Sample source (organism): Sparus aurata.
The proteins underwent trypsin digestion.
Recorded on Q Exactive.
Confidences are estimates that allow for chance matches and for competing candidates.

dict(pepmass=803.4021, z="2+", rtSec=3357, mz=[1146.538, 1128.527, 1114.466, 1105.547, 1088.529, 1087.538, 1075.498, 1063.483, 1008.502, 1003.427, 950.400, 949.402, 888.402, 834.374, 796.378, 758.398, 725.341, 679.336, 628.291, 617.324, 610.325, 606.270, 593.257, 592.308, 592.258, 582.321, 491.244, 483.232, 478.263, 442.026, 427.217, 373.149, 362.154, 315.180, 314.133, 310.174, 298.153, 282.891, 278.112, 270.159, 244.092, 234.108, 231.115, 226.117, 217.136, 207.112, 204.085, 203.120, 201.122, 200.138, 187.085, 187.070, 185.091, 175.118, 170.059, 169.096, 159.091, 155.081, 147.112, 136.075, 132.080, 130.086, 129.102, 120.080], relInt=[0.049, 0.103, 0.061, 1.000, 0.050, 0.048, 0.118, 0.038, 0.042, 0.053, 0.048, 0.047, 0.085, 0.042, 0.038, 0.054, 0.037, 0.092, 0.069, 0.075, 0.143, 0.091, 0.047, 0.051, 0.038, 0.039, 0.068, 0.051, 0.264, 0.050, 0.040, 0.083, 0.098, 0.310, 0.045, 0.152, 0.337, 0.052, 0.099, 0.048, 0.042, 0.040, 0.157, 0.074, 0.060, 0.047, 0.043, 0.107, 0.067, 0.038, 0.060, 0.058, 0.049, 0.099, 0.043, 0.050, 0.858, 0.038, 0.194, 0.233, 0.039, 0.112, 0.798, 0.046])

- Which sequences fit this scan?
  1. GEWKPSEISNPAYK, high, 99%

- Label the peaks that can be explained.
  y1-H2O 129.102, y1-NH3 130.086, imm(Y) 136.075, y1 147.112, imm(W) 159.091, int(PA) 169.096, int(PS) 185.091, b2 187.070, int(IS) 201.122, y2 310.174, int(PSE) 314.133, int(WK) 315.180, b3 373.149, int(PSEI) 427.217, y4 478.263, b4-H2O 483.232, y5 592.308, y11 2+ 617.324, int(PSEISN) 628.291, y6 679.336, y9 1008.502, y10-H2O 1087.538, y10-NH3 1088.529, y10 1105.547, b10 1128.527